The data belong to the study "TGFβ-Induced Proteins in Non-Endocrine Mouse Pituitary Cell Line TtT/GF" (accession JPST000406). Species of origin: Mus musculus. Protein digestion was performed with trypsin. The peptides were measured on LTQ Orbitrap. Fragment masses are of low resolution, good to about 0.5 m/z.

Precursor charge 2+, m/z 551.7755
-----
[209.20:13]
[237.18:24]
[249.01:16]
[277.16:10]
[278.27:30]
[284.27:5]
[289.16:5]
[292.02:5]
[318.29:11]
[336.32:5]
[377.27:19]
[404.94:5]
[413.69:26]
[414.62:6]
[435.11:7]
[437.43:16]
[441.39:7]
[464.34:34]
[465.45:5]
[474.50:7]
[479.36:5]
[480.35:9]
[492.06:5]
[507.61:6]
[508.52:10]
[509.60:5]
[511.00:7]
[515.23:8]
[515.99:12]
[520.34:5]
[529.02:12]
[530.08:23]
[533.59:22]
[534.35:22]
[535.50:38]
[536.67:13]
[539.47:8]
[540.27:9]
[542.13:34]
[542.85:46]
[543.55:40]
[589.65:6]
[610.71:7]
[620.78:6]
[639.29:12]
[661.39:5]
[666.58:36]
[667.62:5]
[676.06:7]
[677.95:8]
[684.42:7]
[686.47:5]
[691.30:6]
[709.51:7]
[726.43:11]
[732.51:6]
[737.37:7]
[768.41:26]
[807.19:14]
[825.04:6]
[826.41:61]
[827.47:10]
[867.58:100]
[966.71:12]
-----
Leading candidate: YLC[Carbamidomethyl]MASVPR[Label:13C(6)] (firm, 99%)
Precursor mass error: -3.8 ppm
Matched intensity: 38%
From protein: Cell surface glycoprotein MUC18 (Mcam, Q8R2Y2)
Protein positions: 407-415
Interpreted peaks: y2 at 278.27, y3 at 377.27, y4 at 464.34, y5 at 535.50, y6 at 666.58, y7 at 826.41, y7++ at 413.69, b2 at 277.16, b5 at 639.29, b6 at 726.43, a4 at 540.27, prec-H2O++ at 542.85, y4 isotope at 465.45, y5 isotope at 536.67, y6 isotope at 667.62, y7 isotope at 827.47